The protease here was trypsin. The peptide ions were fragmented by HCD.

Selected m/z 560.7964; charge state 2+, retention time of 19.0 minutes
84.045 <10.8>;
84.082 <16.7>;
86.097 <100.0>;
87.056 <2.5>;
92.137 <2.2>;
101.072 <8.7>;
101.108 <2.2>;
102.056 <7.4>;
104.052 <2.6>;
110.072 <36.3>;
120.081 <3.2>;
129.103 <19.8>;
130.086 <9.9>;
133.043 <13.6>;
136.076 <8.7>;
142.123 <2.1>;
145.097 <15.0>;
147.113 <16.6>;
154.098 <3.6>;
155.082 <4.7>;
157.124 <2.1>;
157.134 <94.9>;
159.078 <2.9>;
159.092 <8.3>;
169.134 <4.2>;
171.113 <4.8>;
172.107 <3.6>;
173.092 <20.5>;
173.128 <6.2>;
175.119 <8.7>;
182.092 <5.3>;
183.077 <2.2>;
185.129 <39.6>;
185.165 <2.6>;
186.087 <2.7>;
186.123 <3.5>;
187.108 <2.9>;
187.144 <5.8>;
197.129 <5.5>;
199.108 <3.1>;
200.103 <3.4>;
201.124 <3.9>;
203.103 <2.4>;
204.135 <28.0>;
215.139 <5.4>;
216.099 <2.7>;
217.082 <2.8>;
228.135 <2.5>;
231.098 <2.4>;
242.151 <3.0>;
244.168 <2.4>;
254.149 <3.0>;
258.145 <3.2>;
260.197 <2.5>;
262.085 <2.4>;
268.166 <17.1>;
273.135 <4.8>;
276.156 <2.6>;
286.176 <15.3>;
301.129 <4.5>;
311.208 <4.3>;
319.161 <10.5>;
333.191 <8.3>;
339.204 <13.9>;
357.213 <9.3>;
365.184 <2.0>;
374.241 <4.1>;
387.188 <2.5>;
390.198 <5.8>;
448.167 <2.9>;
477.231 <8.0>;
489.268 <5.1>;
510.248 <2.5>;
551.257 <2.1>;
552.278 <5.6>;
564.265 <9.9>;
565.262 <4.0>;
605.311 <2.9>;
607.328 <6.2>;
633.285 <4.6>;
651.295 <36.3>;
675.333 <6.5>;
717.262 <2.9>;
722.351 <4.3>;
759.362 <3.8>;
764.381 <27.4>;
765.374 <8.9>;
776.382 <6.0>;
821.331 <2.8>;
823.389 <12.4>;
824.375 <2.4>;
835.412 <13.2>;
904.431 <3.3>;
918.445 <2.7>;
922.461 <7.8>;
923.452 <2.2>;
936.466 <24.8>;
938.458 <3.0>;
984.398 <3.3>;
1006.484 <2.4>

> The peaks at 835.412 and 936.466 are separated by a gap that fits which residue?
Gap 101.054: threonine (T), residue mass 101.048.

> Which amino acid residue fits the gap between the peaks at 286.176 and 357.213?
The separation is 71.037, consistent with alanine (A) at residue mass 71.037.

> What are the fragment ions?
y(1) = 147.113 | y(2) = 204.135 | y(3) = 319.161 | y(4) = 390.198 | y(5) = 477.231 | y(6) = 564.265 | y(7) = 651.295 | y(8) = 764.381 | y(9) = 835.412 | y(10) = 936.466 | b(2) = 185.129 | b(3) = 286.176 | b(4) = 357.213 | y(1)-H2O = 129.103 | y(1)-NH3 = 130.086 | y(2)-H2O = 186.123 | y(2)-NH3 = 187.108 | y(7)-H2O = 633.285 | b(3)-H2O = 268.166 | b(4)-H2O = 339.204 | a(2) = 157.134 | p-NH3++ = 552.278 | internal-TA-CO = 145.097 | internal-TA-H2O = 155.082 | internal-SA = 159.078 | internal-TA = 173.092 | internal-LS-CO = 173.128 | internal-IT-CO = 187.144 | internal-IT-H2O = 197.129 | internal-LS = 201.124 | internal-IT = 215.139 | Imm-K-NH3 = 84.082 | Imm-L/I = 86.097 | Imm-K = 101.108

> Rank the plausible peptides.
AITALSSSADGK
Est. probability: 0.99

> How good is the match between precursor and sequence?
The theoretical m/z is 560.7959, which gives an error of +1.0 ppm.

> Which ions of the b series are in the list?
b2, b3 and b4.